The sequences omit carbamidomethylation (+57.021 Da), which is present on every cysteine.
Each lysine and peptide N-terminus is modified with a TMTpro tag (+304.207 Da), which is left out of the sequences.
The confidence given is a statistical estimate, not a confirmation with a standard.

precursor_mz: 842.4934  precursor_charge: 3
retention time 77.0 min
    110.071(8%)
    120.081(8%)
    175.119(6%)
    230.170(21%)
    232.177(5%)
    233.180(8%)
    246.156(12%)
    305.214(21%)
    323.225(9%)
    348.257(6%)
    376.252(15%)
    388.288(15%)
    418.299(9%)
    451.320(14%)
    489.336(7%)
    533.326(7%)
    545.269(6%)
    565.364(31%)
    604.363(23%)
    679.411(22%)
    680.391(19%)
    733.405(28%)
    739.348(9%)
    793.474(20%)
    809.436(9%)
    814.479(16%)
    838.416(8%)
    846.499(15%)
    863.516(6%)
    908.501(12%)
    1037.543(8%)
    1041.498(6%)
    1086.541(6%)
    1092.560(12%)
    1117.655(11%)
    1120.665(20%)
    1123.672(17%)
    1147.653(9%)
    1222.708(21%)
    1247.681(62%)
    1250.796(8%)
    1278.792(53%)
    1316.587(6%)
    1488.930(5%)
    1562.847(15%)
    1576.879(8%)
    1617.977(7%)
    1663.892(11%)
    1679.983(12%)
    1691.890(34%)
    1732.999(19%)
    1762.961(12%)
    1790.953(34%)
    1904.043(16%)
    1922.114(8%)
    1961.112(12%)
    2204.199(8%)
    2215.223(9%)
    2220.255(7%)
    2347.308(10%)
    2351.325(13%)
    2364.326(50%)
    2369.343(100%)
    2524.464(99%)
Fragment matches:
305.214 whole tag
348.257 a_1
376.252 b_1
451.320 y_1
489.336 b_2
565.364 y_2
604.363 b_3
680.391 y_3
733.405 b_4
793.474 y_4
908.501 y_5
1037.543 y_6
1247.681 y_8
1250.796 a_6
1278.792 b_6
1488.930 b_8
1617.977 b_9
1679.983 y_9
1732.999 b_10
1922.114 y_11
1961.112 b_12
Call: ALDEIKPLEDLN[Deamidated]NK [almost certain]
Mods: deamidation on N12 | Molecular formula: C94[13C]21H192N20[15N]6O35 | Calculated monoisotopic mass: 2524.4570 Da | Precursor mass error: +0.5 ppm | Cleavages seen: 12 of 13 | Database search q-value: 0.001 | Observed mass: 2524.458 Da | Order taken from the database: P7-L8

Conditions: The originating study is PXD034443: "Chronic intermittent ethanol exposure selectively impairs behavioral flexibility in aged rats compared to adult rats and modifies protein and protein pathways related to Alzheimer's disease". Species: Rattus norvegicus. Digestion protease: trypsin. The mass spectrometer was Q Exactive HF.